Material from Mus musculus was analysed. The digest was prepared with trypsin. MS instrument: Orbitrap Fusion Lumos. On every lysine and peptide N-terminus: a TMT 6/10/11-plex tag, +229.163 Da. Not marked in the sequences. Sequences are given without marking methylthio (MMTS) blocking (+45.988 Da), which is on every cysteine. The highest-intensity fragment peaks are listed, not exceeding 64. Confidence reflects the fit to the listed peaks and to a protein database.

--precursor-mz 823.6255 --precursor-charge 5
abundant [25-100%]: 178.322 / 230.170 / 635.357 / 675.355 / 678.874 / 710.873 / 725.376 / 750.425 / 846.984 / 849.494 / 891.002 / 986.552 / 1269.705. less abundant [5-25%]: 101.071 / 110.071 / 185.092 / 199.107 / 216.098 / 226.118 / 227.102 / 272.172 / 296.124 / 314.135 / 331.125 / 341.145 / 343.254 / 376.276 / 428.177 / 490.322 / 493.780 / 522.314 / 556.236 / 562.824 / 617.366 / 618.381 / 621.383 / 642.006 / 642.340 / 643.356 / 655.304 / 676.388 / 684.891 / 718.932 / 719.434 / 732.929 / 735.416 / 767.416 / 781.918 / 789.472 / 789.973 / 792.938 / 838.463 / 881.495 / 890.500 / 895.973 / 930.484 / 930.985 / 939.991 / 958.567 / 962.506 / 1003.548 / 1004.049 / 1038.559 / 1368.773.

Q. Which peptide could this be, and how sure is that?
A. LFQPSRPS(ph)LNLLDSPESPQDSQVPSVHVEVHLPR (confidence 95%); LFQPS(ph)RPSLNLLDSPESPQDSQVPSVHVEVHLPR (confidence 5%)

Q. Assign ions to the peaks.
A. 272.172 is y2; 522.314 is y4; 621.383 is y5; 750.425 is y6; 849.494 is y7; 986.552 is y8; 493.780 is y8++; 1269.705 is y11; 635.357 is y11++; 1368.773 is y12; 684.891 is y12++; 962.506 is y17++; 642.006 is y17+++; 343.254 is b1; 490.322 is b2; 618.381 is b3; 958.567 is b6; 725.376 is b10++; 781.918 is b11++; 838.463 is b12++; 895.973 is b13++; 562.824 is b8-H3PO4++; 676.388 is b10-H3PO4++; 732.929 is b11-H3PO4++; 789.472 is b12-H3PO4++; 846.984 is b13-H3PO4++; 890.500 is b14-H3PO4++; 930.484 is b14-H2O++; 930.985 is b14-NH3++; 1003.548 is b16-H3PO4++; 185.092 is int(PS); 199.107 is int(PE-CO); 216.098 is int(SQ); 226.118 is int(QP); 227.102 is int(PE); 296.124 is int(SPE-H2O); 314.135 is int(SPE); 331.125 is int(QDS); 341.145 is int(PQD); 428.177 is int(SPQD); 556.236 is int(PQDSQ); 655.304 is int(PQDSQV); 101.071 is Q immonium; 110.071 is H immonium; 230.170 is tag ion; 642.340 is y17+++ isotope; 789.973 is b12-H3PO4++ isotope; 891.002 is b14-H3PO4++ isotope; 1004.049 is b16-H3PO4++ isotope

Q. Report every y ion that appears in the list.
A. y2, y4, y5, y6, y7, y8, y11, y12 and y17.